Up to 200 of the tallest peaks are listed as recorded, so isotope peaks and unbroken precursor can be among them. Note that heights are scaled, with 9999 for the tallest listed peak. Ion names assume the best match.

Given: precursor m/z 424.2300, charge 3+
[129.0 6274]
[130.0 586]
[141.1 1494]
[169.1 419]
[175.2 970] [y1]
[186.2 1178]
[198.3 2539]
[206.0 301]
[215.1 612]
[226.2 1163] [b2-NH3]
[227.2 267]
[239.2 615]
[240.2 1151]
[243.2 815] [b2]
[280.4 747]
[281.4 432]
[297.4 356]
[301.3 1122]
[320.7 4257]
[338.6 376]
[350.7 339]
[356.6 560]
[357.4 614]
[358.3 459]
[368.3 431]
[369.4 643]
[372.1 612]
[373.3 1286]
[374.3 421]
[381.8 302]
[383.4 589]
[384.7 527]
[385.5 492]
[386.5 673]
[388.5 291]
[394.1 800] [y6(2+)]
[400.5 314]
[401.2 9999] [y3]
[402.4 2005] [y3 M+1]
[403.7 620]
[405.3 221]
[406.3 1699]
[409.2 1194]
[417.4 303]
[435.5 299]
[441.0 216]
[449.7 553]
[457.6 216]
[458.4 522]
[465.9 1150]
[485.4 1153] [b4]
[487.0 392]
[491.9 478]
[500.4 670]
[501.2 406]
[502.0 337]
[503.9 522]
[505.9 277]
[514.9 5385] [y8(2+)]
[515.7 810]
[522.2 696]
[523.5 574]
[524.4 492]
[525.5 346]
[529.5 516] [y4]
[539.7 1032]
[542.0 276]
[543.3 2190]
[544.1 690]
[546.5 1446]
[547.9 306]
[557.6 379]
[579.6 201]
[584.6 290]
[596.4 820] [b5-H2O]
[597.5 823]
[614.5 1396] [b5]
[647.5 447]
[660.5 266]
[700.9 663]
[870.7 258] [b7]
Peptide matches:
1) (+57.02)-GKLEEQKPER - 40%
2) GK(+57.02)LEEQKPER - 20%
3) GKLE(+57.02)EQKPER - 10%
4) something unlisted - 30%

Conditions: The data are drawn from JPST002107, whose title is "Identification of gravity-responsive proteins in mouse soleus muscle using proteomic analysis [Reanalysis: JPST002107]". Taxonomy: Mus musculus. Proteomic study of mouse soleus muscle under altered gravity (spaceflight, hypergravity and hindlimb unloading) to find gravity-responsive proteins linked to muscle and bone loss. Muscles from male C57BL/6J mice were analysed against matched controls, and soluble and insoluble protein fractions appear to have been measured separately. Recorded for this sample: strain: C57BL/6J; material: soleus muscle; treatment: spaceflight. Protein cleavage by trypsin. The data come from LTQ Orbitrap Elite. MS2 resolution: low (0.5 m/z tolerance).